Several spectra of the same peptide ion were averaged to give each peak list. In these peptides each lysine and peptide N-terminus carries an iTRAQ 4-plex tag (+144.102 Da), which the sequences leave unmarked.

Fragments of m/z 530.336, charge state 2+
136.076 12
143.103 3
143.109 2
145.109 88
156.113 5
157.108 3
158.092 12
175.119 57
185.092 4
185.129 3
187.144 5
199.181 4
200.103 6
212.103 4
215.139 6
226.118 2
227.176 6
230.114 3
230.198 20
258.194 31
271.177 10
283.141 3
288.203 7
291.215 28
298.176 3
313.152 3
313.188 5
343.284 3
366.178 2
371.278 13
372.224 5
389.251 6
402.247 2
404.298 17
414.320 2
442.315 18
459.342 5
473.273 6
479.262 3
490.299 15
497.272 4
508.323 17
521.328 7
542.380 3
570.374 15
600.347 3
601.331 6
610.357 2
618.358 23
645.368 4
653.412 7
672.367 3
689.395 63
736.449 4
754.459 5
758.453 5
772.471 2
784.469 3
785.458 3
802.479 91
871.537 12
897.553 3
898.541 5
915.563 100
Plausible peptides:
  LLAQTTLR (99%)
PTMs: only the fixed ones
Elemental formula: C44[13C]3H86N13[15N]O13
Share of listed intensity explained: 69%
Cleavages seen: 7 of 7
Stretches of unproven order: none
Matched peaks: 175.119 y1 +R, 288.203 y2 +L, 389.251 y3 +T, 490.299 y4 +T, 618.358 y5 +Q, 689.395 y6 +A, 802.479 y7 +L, 258.194 b1 +L, 371.278 b2 +L, 442.315 b3 +A, 570.374 b4 +Q, 772.471 b6 +TT, 157.108 y1-H2O, 158.092 y1-NH3, 271.177 y2-NH3, 372.224 y3-NH3, 473.273 y4-NH3, 600.347 y5-H2O, 601.331 y5-NH3, 672.367 y6-NH3, 784.469 y7-H2O, 785.458 y7-NH3, 653.412 b5-H2O, 754.459 b6-H2O, 230.198 a1, 343.284 a2, 414.320 a3, 542.380 a4, 521.328 precursor-H2O 2+, 185.129 LA internal, 187.144 TL-CO internal, 200.103 AQ internal, 212.103 QT-H2O internal, 215.139 TL internal, 230.114 QT internal, 313.188 LAQ internal, 145.109 intact tag

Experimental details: The sample derives from Plasmodium falciparum. Fragmentation method: HCD.